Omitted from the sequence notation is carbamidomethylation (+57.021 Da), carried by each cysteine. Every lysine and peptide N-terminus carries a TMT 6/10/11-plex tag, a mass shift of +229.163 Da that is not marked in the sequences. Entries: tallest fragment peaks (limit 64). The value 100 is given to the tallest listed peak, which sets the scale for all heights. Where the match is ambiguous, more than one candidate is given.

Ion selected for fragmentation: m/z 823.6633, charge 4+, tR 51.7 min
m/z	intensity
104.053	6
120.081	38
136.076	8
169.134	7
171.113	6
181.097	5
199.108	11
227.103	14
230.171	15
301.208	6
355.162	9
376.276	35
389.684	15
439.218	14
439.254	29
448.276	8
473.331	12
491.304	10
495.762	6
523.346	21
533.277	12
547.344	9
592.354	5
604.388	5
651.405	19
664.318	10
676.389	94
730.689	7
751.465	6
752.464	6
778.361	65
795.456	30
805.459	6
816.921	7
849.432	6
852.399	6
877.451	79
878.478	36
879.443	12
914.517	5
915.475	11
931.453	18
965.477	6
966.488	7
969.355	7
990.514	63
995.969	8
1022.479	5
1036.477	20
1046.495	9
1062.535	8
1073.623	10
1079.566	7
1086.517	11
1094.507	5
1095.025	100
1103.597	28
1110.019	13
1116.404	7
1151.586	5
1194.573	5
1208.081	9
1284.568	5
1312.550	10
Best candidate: SSEMNVLIPTEGGDFNEFPVPEQFK and a sodium ion in place of a proton (+21.982 Da), position not fixed by the fragments
Assignment confidence: 90%
Taxon: Rattus norvegicus
Neutral mass: 3290.624 Da
What each peak is:
- y17^2+, 1095.03
- b5, 778.36
- b7, 990.51
- Imm-F, 120.08
- y1, 376.28
- y5^2+, 439.25
- b8, 1103.60
- y2, 523.35
- y3, 651.41
- y14^2+, 931.45
- intact tag, 230.17
- PE internal, 227.10
- b3, 533.28
- y17-17^2+, 1086.52
- PT internal, 199.11
- b4, 664.32
- y7, 1073.62
- y16^2+, 1046.50
- PEQ internal, 355.16
- y15^2+, 995.97
- y11^2+, 816.92
- PT-28 internal, 171.11
- Imm-M, 104.05
- PT-18 internal, 181.10

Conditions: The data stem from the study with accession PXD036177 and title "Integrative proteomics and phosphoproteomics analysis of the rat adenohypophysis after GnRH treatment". The biological source of the sample is Rattus norvegicus. Recorded for this sample: material: adenohypophysis; multiplexed conditions: negative control and GnRH (gonadorelin) treated. Proteolysis: trypsin. Acquisition details: instrument Q Exactive HF, fragmentation HCD.